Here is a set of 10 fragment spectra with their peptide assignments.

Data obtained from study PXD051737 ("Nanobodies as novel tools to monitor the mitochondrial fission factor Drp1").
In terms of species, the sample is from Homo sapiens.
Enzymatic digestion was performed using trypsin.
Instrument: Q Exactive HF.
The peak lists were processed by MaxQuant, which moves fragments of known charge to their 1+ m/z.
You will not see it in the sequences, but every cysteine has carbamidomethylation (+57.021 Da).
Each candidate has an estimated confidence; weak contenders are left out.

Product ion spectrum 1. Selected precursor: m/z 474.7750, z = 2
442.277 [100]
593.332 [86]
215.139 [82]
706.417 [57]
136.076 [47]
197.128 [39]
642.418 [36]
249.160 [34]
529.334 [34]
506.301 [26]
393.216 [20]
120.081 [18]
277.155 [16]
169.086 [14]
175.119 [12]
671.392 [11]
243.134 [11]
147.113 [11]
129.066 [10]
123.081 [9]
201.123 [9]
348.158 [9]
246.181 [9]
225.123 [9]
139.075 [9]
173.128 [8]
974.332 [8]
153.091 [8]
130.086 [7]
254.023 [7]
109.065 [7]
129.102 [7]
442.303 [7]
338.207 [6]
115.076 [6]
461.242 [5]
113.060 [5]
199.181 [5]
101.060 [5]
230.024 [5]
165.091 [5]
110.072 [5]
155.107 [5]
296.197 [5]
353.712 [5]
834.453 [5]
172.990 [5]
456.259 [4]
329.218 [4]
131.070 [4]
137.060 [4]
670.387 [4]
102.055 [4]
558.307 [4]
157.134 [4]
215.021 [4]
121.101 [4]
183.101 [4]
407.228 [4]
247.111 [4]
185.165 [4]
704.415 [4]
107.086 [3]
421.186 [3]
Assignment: EILSLM(ox)VK
Conf.: 0.99
Other contenders: none
Elemental formula: C42H77N9O13S; Theoretical neutral mass: 947.5362 Da; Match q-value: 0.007; Protein's organism: Homo sapiens
Interpreted peaks:
442.277 [100] <none>
593.332 [86] <y5>
215.139 [82] <a2>
706.417 [57] <y6>
136.076 [47] <none>
197.128 [39] <none>
642.418 [36] <y6-CH4SO>
249.160 [34] <none>
529.334 [34] <y5-CH4SO>
506.301 [26] <y4>
393.216 [20] <y3>
120.081 [18] <none>
277.155 [16] <none>
169.086 [14] <none>
175.119 [12] <none>
671.392 [11] <none>
243.134 [11] <b2>
147.113 [11] <y1>
129.066 [10] <none>
123.081 [9] <none>
201.123 [9] <none>
348.158 [9] <int SLM(ox)>
246.181 [9] <y2>
225.123 [9] <b2-H2O>
139.075 [9] <none>
173.128 [8] <none>
974.332 [8] <none>
153.091 [8] <none>
130.086 [7] <y1-NH3>
254.023 [7] <none>
109.065 [7] <none>
129.102 [7] <y1-H2O>
442.303 [7] <y4-CH4SO>
338.207 [6] <b3-H2O>
115.076 [6] <none>
461.242 [5] <int LSLM(ox)>
113.060 [5] <none>
199.181 [5] <none>
101.060 [5] <none>
230.024 [5] <none>
165.091 [5] <none>
110.072 [5] <none>
155.107 [5] <none>
296.197 [5] <none>
353.712 [5] <y6²⁺>
834.453 [5] <none>
172.990 [5] <none>
456.259 [4] <none>
329.218 [4] <y3-CH4SO>
131.070 [4] <none>
137.060 [4] <none>
670.387 [4] <none>
102.055 [4] <a1>
558.307 [4] <none>
157.134 [4] <none>
215.021 [4] <none>
121.101 [4] <none>
183.101 [4] <none>
407.228 [4] <none>
247.111 [4] <none>
185.165 [4] <none>
704.415 [4] <none>
107.086 [3] <none>
421.186 [3] <none>

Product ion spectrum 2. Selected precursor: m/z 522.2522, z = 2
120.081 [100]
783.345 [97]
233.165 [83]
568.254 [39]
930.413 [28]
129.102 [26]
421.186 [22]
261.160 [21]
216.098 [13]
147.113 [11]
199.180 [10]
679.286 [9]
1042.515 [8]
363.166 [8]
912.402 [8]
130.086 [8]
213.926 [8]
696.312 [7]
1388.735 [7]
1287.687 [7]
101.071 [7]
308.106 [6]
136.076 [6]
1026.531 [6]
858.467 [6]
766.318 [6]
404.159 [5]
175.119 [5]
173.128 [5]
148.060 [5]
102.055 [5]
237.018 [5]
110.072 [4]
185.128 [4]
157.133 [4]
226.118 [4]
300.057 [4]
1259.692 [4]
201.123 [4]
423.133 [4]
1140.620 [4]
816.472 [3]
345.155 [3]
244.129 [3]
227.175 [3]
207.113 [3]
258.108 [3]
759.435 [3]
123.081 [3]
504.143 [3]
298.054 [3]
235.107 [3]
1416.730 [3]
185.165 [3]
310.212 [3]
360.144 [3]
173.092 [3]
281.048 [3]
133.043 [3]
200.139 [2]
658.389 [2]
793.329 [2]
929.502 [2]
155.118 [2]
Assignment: LFSQFCNK
Conf.: 0.99
Other contenders: none
Elemental formula: C47H70N12O13S; Theoretical neutral mass: 1042.4906 Da; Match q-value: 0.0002; Protein's organism: Homo sapiens
Interpreted peaks:
120.081 [100] <Imm-F>
783.345 [97] <b6>
233.165 [83] <a2>
568.254 [39] <y4>
930.413 [28] <y7>
129.102 [26] <y1-H2O>
421.186 [22] <y3>
261.160 [21] <b2>
216.098 [13] <int SQ>
147.113 [11] <y1>
199.180 [10] <none>
679.286 [9] <y5-NH3>
1042.515 [8] <none>
363.166 [8] <int FSQ>
912.402 [8] <y7-H2O>
130.086 [8] <y1-NH3>
213.926 [8] <none>
696.312 [7] <y5>
1388.735 [7] <none>
1287.687 [7] <none>
101.071 [7] <Imm-Q>
308.106 [6] <int FC>
136.076 [6] <none>
1026.531 [6] <none>
858.467 [6] <none>
766.318 [6] <b6-NH3>
404.159 [5] <y3-NH3>
175.119 [5] <none>
173.128 [5] <none>
148.060 [5] <none>
102.055 [5] <none>
237.018 [5] <none>
110.072 [4] <none>
185.128 [4] <none>
157.133 [4] <none>
226.118 [4] <none>
300.057 [4] <none>
1259.692 [4] <none>
201.123 [4] <none>
423.133 [4] <none>
1140.620 [4] <none>
816.472 [3] <none>
345.155 [3] <int FSQ-H2O>
244.129 [3] <y2-NH3>
227.175 [3] <none>
207.113 [3] <int FS-CO>
258.108 [3] <none>
759.435 [3] <none>
123.081 [3] <none>
504.143 [3] <none>
298.054 [3] <none>
235.107 [3] <int FS>
1416.730 [3] <none>
185.165 [3] <none>
310.212 [3] <none>
360.144 [3] <none>
173.092 [3] <none>
281.048 [3] <none>
133.043 [3] <Imm-C(cam)>
200.139 [2] <none>
658.389 [2] <none>
793.329 [2] <none>
929.502 [2] <none>
155.118 [2] <none>

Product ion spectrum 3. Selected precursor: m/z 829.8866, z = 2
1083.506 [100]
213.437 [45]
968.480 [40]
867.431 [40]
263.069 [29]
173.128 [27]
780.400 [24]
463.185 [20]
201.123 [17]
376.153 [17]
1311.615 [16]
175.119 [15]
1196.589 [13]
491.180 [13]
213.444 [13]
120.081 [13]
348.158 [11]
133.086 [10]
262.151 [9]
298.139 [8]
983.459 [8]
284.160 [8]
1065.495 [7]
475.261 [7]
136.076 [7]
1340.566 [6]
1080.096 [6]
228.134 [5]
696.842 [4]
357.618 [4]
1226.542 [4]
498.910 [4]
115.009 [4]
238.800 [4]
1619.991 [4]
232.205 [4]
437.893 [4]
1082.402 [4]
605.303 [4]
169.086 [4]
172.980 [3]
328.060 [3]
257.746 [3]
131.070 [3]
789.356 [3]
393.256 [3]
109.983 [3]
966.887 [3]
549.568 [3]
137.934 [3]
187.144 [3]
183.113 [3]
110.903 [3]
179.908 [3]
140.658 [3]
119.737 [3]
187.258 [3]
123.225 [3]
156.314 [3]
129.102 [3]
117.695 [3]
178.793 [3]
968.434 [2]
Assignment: TVM(ox)DIDTSGTFNVSR
Conf.: 0.99
Other contenders: none
Elemental formula: C68H111N19O27S; Theoretical neutral mass: 1657.7618 Da; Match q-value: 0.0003; Protein's organism: Homo sapiens
Interpreted peaks:
1083.506 [100] <y10>
213.437 [45] <none>
968.480 [40] <y9>
867.431 [40] <y8>
263.069 [29] <int M(ox)D>
173.128 [27] <a2>
780.400 [24] <y7>
463.185 [20] <b4>
201.123 [17] <b2>
376.153 [17] <int M(ox)DI>
1311.615 [16] <y12>
175.119 [15] <y1>
1196.589 [13] <y11>
491.180 [13] <int M(ox)DID>
213.444 [13] <none>
120.081 [13] <Imm-F>
348.158 [11] <b3>
133.086 [10] <none>
262.151 [9] <y2>
298.139 [8] <none>
983.459 [8] <none>
284.160 [8] <b3-CH4SO>
1065.495 [7] <y10-H2O>
475.261 [7] <y4>
136.076 [7] <none>
1340.566 [6] <none>
1080.096 [6] <none>
228.134 [5] <none>
696.842 [4] <none>
357.618 [4] <none>
1226.542 [4] <none>
498.910 [4] <none>
115.009 [4] <none>
238.800 [4] <none>
1619.991 [4] <none>
232.205 [4] <none>
437.893 [4] <none>
1082.402 [4] <none>
605.303 [4] <y5-NH3>
169.086 [4] <none>
172.980 [3] <none>
328.060 [3] <none>
257.746 [3] <none>
131.070 [3] <none>
789.356 [3] <none>
393.256 [3] <none>
109.983 [3] <none>
966.887 [3] <none>
549.568 [3] <none>
137.934 [3] <none>
187.144 [3] <none>
183.113 [3] <b2-H2O>
110.903 [3] <none>
179.908 [3] <none>
140.658 [3] <none>
119.737 [3] <none>
187.258 [3] <none>
123.225 [3] <none>
156.314 [3] <none>
129.102 [3] <none>
117.695 [3] <none>
178.793 [3] <none>
968.434 [2] <none>

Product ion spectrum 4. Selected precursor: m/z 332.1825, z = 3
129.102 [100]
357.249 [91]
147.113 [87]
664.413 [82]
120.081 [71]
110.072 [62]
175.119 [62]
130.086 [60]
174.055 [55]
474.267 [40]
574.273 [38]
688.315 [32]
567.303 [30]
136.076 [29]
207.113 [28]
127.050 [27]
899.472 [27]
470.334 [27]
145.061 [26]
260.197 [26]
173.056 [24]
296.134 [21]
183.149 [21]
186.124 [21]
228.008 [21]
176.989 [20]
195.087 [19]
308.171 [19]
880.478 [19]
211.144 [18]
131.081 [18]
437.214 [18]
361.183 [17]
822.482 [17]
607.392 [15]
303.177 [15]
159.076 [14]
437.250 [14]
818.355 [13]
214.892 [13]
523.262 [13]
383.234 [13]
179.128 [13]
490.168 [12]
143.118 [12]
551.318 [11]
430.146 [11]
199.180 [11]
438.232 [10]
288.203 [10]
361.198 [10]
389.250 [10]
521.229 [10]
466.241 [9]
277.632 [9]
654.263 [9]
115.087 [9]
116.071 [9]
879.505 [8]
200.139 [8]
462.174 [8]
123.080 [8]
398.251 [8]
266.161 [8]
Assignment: DGGTGHIPLK
Conf.: 0.99
Other contenders: none
Elemental formula: C43H71N13O14; Theoretical neutral mass: 993.5243 Da; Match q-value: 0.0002; Protein's organism: Homo sapiens
Interpreted peaks:
129.102 [100] <y1-H2O>
357.249 [91] <y3>
147.113 [87] <y1>
664.413 [82] <y6>
120.081 [71] <none>
110.072 [62] <Imm-H>
175.119 [62] <none>
130.086 [60] <y1-NH3>
174.055 [55] <none>
474.267 [40] <none>
574.273 [38] <none>
688.315 [32] <none>
567.303 [30] <none>
136.076 [29] <none>
207.113 [28] <none>
127.050 [27] <none>
899.472 [27] <none>
470.334 [27] <y4>
145.061 [26] <a2>
260.197 [26] <y2>
173.056 [24] <b2>
296.134 [21] <int TGH>
183.149 [21] <none>
186.124 [21] <none>
228.008 [21] <none>
176.989 [20] <none>
195.087 [19] <none>
308.171 [19] <int GHI>
880.478 [19] <none>
211.144 [18] <none>
131.081 [18] <none>
437.214 [18] <none>
361.183 [17] <none>
822.482 [17] <y8>
607.392 [15] <y5>
303.177 [15] <none>
159.076 [14] <none>
437.250 [14] <none>
818.355 [13] <none>
214.892 [13] <none>
523.262 [13] <none>
383.234 [13] <y7²⁺>
179.128 [13] <y3²⁺>
490.168 [12] <none>
143.118 [12] <none>
551.318 [11] <none>
430.146 [11] <none>
199.180 [11] <none>
438.232 [10] <none>
288.203 [10] <none>
361.198 [10] <none>
389.250 [10] <none>
521.229 [10] <none>
466.241 [9] <none>
277.632 [9] <none>
654.263 [9] <none>
115.087 [9] <none>
116.071 [9] <none>
879.505 [8] <y9>
200.139 [8] <none>
462.174 [8] <none>
123.080 [8] <none>
398.251 [8] <none>
266.161 [8] <none>

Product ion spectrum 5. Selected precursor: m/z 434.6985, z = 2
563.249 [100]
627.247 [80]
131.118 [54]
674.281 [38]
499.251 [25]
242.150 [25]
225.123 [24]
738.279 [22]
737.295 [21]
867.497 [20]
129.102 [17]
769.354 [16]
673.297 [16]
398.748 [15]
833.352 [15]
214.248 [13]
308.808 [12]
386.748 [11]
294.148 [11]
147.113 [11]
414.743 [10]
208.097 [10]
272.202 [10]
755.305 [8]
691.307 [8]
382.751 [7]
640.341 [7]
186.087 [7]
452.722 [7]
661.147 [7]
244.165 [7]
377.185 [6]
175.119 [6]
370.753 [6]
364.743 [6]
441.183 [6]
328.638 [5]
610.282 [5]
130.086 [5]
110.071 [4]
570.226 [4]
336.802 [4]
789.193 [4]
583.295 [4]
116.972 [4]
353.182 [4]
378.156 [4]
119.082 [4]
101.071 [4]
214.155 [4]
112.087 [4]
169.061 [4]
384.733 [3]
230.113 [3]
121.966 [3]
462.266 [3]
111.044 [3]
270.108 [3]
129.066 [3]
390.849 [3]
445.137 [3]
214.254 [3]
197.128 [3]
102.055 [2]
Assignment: LQGEM(ox)M(ox)K
Conf.: 0.99
Other contenders: none
Elemental formula: C34H61N9O13S2; Theoretical neutral mass: 867.3830 Da; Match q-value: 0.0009; Protein's organism: Homo sapiens
Interpreted peaks:
563.249 [100] <y5-CH4SO>
627.247 [80] <y5>
131.118 [54] <none>
674.281 [38] <none>
499.251 [25] <none>
242.150 [25] <b2>
225.123 [24] <b2-NH3>
738.279 [22] <y6-NH3>
737.295 [21] <y6-H2O>
867.497 [20] <none>
129.102 [17] <y1-H2O>
769.354 [16] <none>
673.297 [16] <none>
398.748 [15] <none>
833.352 [15] <none>
214.248 [13] <none>
308.808 [12] <none>
386.748 [11] <none>
294.148 [11] <y2>
147.113 [11] <y1>
414.743 [10] <none>
208.097 [10] <none>
272.202 [10] <none>
755.305 [8] <y6>
691.307 [8] <y6-CH4SO>
382.751 [7] <none>
640.341 [7] <none>
186.087 [7] <none>
452.722 [7] <none>
661.147 [7] <none>
244.165 [7] <none>
377.185 [6] <y3-CH4SO>
175.119 [6] <none>
370.753 [6] <none>
364.743 [6] <none>
441.183 [6] <y3>
328.638 [5] <none>
610.282 [5] <none>
130.086 [5] <y1-NH3>
110.071 [4] <none>
570.226 [4] <y4>
336.802 [4] <none>
789.193 [4] <none>
583.295 [4] <none>
116.972 [4] <none>
353.182 [4] <none>
378.156 [4] <y6²⁺>
119.082 [4] <none>
101.071 [4] <Imm-Q>
214.155 [4] <a2>
112.087 [4] <none>
169.061 [4] <none>
384.733 [3] <none>
230.113 [3] <none>
121.966 [3] <none>
462.266 [3] <none>
111.044 [3] <none>
270.108 [3] <none>
129.066 [3] <none>
390.849 [3] <none>
445.137 [3] <none>
214.254 [3] <none>
197.128 [3] <none>
102.055 [2] <Imm-E>

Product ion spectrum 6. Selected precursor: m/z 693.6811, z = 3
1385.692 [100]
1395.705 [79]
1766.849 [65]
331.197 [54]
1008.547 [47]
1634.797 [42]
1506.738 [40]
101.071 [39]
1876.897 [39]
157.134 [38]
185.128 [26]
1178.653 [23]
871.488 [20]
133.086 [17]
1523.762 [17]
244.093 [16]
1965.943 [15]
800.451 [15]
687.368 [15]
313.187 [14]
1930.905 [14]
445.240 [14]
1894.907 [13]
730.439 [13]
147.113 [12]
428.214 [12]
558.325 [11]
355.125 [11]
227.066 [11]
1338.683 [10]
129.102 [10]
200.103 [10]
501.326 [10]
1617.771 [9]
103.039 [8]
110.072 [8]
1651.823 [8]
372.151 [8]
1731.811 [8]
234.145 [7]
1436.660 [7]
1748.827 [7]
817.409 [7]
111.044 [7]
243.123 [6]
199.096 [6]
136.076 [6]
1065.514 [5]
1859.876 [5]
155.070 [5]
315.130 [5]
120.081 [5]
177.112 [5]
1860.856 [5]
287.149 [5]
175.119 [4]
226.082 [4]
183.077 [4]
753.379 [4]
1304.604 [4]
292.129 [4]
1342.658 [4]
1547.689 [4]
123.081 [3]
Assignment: LAQDQQGCGIHAIELNPSK
Conf.: 0.99
Other contenders: none
Elemental formula: C87H143N27O30S; Theoretical neutral mass: 2078.0215 Da; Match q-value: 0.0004; Protein's organism: Homo sapiens
Interpreted peaks:
1385.692 [100] <none>
1395.705 [79] <y13>
1766.849 [65] <y16>
331.197 [54] <y3>
1008.547 [47] <y9>
1634.797 [42] <b15>
1506.738 [40] <y14-NH3>
101.071 [39] <Imm-Q>
1876.897 [39] <y17-H2O>
157.134 [38] <a2>
185.128 [26] <b2>
1178.653 [23] <y11>
871.488 [20] <y8>
133.086 [17] <none>
1523.762 [17] <y14>
244.093 [16] <int QD>
1965.943 [15] <y18>
800.451 [15] <y7>
687.368 [15] <y6>
313.187 [14] <b3>
1930.905 [14] <none>
445.240 [14] <y4>
1894.907 [13] <y17>
730.439 [13] <none>
147.113 [12] <y1>
428.214 [12] <b4>
558.325 [11] <y5>
355.125 [11] <none>
227.066 [11] <none>
1338.683 [10] <y12>
129.102 [10] <y1-H2O>
200.103 [10] <int AQ>
501.326 [10] <none>
1617.771 [9] <b15-NH3>
103.039 [8] <none>
110.072 [8] <Imm-H>
1651.823 [8] <y15>
372.151 [8] <int QDQ>
1731.811 [8] <b16-NH3>
234.145 [7] <y2>
1436.660 [7] <none>
1748.827 [7] <b16>
817.409 [7] <y15-H2O²⁺>
111.044 [7] <none>
243.123 [6] <none>
199.096 [6] <none>
136.076 [6] <none>
1065.514 [5] <none>
1859.876 [5] <none>
155.070 [5] <none>
315.130 [5] <int AQD>
120.081 [5] <none>
177.112 [5] <none>
1860.856 [5] <none>
287.149 [5] <none>
175.119 [4] <none>
226.082 [4] <none>
183.077 [4] <none>
753.379 [4] <y14-H2O²⁺>
1304.604 [4] <none>
292.129 [4] <none>
1342.658 [4] <none>
1547.689 [4] <none>
123.081 [3] <none>

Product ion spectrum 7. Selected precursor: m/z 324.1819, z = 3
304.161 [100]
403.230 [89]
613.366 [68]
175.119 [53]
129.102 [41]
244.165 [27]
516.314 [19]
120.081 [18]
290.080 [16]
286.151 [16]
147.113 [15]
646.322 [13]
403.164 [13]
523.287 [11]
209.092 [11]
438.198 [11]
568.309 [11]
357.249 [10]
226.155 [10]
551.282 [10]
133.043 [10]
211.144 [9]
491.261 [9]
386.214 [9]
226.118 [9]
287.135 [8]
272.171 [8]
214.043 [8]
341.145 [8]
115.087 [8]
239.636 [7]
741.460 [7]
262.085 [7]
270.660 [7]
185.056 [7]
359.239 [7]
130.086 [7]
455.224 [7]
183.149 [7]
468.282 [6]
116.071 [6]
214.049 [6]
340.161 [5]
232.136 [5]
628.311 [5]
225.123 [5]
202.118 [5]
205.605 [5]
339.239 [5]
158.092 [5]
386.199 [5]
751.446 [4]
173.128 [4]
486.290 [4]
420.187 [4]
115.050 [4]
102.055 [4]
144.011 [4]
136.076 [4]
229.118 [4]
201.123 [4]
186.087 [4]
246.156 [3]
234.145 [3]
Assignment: DNKPLVER
Conf.: 0.99
Other contenders: none
Elemental formula: C41H71N13O14; Theoretical neutral mass: 969.5243 Da; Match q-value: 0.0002; Protein's organism: Homo sapiens
Interpreted peaks:
304.161 [100] <y2>
403.230 [89] <y3>
613.366 [68] <y5>
175.119 [53] <y1>
129.102 [41] <none>
244.165 [27] <none>
516.314 [19] <y4>
120.081 [18] <none>
290.080 [16] <none>
286.151 [16] <y2-H2O>
147.113 [15] <none>
646.322 [13] <none>
403.164 [13] <none>
523.287 [11] <none>
209.092 [11] <none>
438.198 [11] <b4-NH3>
568.309 [11] <b5>
357.249 [10] <none>
226.155 [10] <int KP>
551.282 [10] <b5-NH3>
133.043 [10] <none>
211.144 [9] <int PL>
491.261 [9] <none>
386.214 [9] <none>
226.118 [9] <none>
287.135 [8] <y2-NH3>
272.171 [8] <none>
214.043 [8] <none>
341.145 [8] <b3-NH3>
115.087 [8] <none>
239.636 [7] <none>
741.460 [7] <y6>
262.085 [7] <none>
270.660 [7] <none>
185.056 [7] <none>
359.239 [7] <none>
130.086 [7] <none>
455.224 [7] <b4>
183.149 [7] <int PL-CO>
468.282 [6] <none>
116.071 [6] <none>
214.049 [6] <none>
340.161 [5] <b3-H2O>
232.136 [5] <none>
628.311 [5] <none>
225.123 [5] <none>
202.118 [5] <y3²⁺>
205.605 [5] <none>
339.239 [5] <int KPL>
158.092 [5] <y1-NH3>
386.199 [5] <y3-NH3>
751.446 [4] <none>
173.128 [4] <none>
486.290 [4] <none>
420.187 [4] <none>
115.050 [4] <none>
102.055 [4] <Imm-E>
144.011 [4] <none>
136.076 [4] <none>
229.118 [4] <int VE>
201.123 [4] <int VE-CO>
186.087 [4] <none>
246.156 [3] <none>
234.145 [3] <none>

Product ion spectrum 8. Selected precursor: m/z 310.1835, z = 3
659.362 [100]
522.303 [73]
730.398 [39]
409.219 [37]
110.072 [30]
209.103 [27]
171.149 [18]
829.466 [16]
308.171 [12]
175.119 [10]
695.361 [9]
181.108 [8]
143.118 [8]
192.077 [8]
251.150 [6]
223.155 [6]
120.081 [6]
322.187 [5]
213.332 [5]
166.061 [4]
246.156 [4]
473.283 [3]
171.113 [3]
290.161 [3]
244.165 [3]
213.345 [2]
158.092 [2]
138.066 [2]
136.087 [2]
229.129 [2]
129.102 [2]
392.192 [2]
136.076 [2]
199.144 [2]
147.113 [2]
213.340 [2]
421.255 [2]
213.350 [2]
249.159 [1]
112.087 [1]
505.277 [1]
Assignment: VVAHLYAR
Conf.: 0.99
Other contenders: none
Elemental formula: C43H69N13O10; Theoretical neutral mass: 927.5290 Da; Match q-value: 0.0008; Protein's organism: Homo sapiens
Interpreted peaks:
659.362 [100] <y5>
522.303 [73] <y4>
730.398 [39] <y6>
409.219 [37] <y3>
110.072 [30] <Imm-H>
209.103 [27] <int AH>
171.149 [18] <a2>
829.466 [16] <y7>
308.171 [12] <int VAH>
175.119 [10] <y1>
695.361 [9] <none>
181.108 [8] <int AH-CO>
143.118 [8] <int VA-CO>
192.077 [8] <none>
251.150 [6] <int HL>
223.155 [6] <int HL-CO>
120.081 [6] <none>
322.187 [5] <int AHL>
213.332 [5] <none>
166.061 [4] <none>
246.156 [4] <y2>
473.283 [3] <none>
171.113 [3] <int VA>
290.161 [3] <none>
244.165 [3] <none>
213.345 [2] <none>
158.092 [2] <y1-NH3>
138.066 [2] <none>
136.087 [2] <none>
229.129 [2] <y2-NH3>
129.102 [2] <none>
392.192 [2] <y3-NH3>
136.076 [2] <Imm-Y>
199.144 [2] <b2>
147.113 [2] <none>
213.340 [2] <none>
421.255 [2] <int VAHL>
213.350 [2] <none>
249.159 [1] <none>
112.087 [1] <Imm-R-NH3>
505.277 [1] <y4-NH3>

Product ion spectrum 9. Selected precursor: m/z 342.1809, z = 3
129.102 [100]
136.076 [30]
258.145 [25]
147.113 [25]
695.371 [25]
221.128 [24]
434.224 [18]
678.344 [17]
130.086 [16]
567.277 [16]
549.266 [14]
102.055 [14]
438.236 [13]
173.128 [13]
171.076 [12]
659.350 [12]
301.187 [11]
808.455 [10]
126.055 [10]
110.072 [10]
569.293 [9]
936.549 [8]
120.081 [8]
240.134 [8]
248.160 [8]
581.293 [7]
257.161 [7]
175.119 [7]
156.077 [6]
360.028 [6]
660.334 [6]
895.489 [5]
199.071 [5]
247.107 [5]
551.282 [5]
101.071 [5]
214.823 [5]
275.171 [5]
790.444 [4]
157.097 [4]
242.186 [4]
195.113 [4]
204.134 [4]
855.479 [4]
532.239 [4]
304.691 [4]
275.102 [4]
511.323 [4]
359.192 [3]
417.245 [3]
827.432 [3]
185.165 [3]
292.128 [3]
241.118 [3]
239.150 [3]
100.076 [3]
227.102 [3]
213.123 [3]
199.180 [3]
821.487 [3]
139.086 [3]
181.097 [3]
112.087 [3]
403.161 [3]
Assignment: ESLKEYQK
Conf.: 0.99
Other contenders: none
Elemental formula: C45H73N11O16; Theoretical neutral mass: 1023.5237 Da; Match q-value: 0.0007; Protein's organism: Homo sapiens
Interpreted peaks:
129.102 [100] <y1-H2O>
136.076 [30] <Imm-Y>
258.145 [25] <y2-NH3>
147.113 [25] <y1>
695.371 [25] <y5>
221.128 [24] <none>
434.224 [18] <none>
678.344 [17] <y5-NH3>
130.086 [16] <y1-NH3>
567.277 [16] <y4>
549.266 [14] <y4-H2O>
102.055 [14] <a1>
438.236 [13] <y3>
173.128 [13] <none>
171.076 [12] <none>
659.350 [12] <none>
301.187 [11] <none>
808.455 [10] <y6>
126.055 [10] <none>
110.072 [10] <none>
569.293 [9] <b5-H2O>
936.549 [8] <none>
120.081 [8] <none>
240.134 [8] <none>
248.160 [8] <none>
581.293 [7] <none>
257.161 [7] <y2-H2O>
175.119 [7] <none>
156.077 [6] <none>
360.028 [6] <none>
660.334 [6] <none>
895.489 [5] <y7>
199.071 [5] <b2-H2O>
247.107 [5] <none>
551.282 [5] <none>
101.071 [5] <Imm-Q>
214.823 [5] <none>
275.171 [5] <y2>
790.444 [4] <y6-H2O>
157.097 [4] <none>
242.186 [4] <none>
195.113 [4] <none>
204.134 [4] <none>
855.479 [4] <none>
532.239 [4] <none>
304.691 [4] <none>
275.102 [4] <none>
511.323 [4] <none>
359.192 [3] <none>
417.245 [3] <none>
827.432 [3] <none>
185.165 [3] <none>
292.128 [3] <none>
241.118 [3] <none>
239.150 [3] <none>
100.076 [3] <none>
227.102 [3] <none>
213.123 [3] <none>
199.180 [3] <none>
821.487 [3] <none>
139.086 [3] <none>
181.097 [3] <none>
112.087 [3] <none>
403.161 [3] <none>

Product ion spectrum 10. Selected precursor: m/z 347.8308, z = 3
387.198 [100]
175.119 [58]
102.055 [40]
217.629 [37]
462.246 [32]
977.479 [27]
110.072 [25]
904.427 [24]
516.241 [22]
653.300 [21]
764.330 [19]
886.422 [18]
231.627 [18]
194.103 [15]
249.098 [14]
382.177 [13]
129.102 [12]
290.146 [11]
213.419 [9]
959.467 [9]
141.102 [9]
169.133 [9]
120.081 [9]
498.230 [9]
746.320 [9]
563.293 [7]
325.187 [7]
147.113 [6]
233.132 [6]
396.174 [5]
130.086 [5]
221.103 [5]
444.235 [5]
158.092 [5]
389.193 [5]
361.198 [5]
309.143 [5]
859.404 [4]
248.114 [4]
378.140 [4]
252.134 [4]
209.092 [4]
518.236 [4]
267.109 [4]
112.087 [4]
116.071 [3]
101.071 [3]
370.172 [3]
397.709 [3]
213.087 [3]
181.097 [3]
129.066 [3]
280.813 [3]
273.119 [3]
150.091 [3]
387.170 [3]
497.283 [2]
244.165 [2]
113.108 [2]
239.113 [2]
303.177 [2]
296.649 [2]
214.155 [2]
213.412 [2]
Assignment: M(ox)LQHEPDR
Conf.: 0.99
Other contenders: none
Elemental formula: C42H68N14O15S; Theoretical neutral mass: 1040.4709 Da; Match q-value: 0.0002; Protein's organism: Homo sapiens
Interpreted peaks:
387.198 [100] <y3>
175.119 [58] <y1>
102.055 [40] <Imm-E>
217.629 [37] <none>
462.246 [32] <b4-CH4SO>
977.479 [27] <none>
110.072 [25] <Imm-H>
904.427 [24] <none>
516.241 [22] <y4>
653.300 [21] <y5>
764.330 [19] <y6-NH3>
886.422 [18] <none>
231.627 [18] <none>
194.103 [15] <y3²⁺>
249.098 [14] <int HE-H2O>
382.177 [13] <y6-H2O²⁺>
129.102 [12] <none>
290.146 [11] <y2>
213.419 [9] <none>
959.467 [9] <none>
141.102 [9] <none>
169.133 [9] <none>
120.081 [9] <none>
498.230 [9] <y4-H2O>
746.320 [9] <none>
563.293 [7] <none>
325.187 [7] <b3-CH4SO>
147.113 [6] <none>
233.132 [6] <a2>
396.174 [5] <none>
130.086 [5] <none>
221.103 [5] <none>
444.235 [5] <none>
158.092 [5] <y1-NH3>
389.193 [5] <none>
361.198 [5] <none>
309.143 [5] <none>
859.404 [4] <none>
248.114 [4] <none>
378.140 [4] <none>
252.134 [4] <none>
209.092 [4] <none>
518.236 [4] <none>
267.109 [4] <int HE>
112.087 [4] <Imm-R-NH3>
116.071 [3] <none>
101.071 [3] <Imm-Q>
370.172 [3] <y3-NH3>
397.709 [3] <none>
213.087 [3] <int PD>
181.097 [3] <none>
129.066 [3] <none>
280.813 [3] <none>
273.119 [3] <y2-NH3>
150.091 [3] <none>
387.170 [3] <none>
497.283 [2] <none>
244.165 [2] <none>
113.108 [2] <none>
239.113 [2] <int HE-CO>
303.177 [2] <none>
296.649 [2] <none>
214.155 [2] <none>
213.412 [2] <none>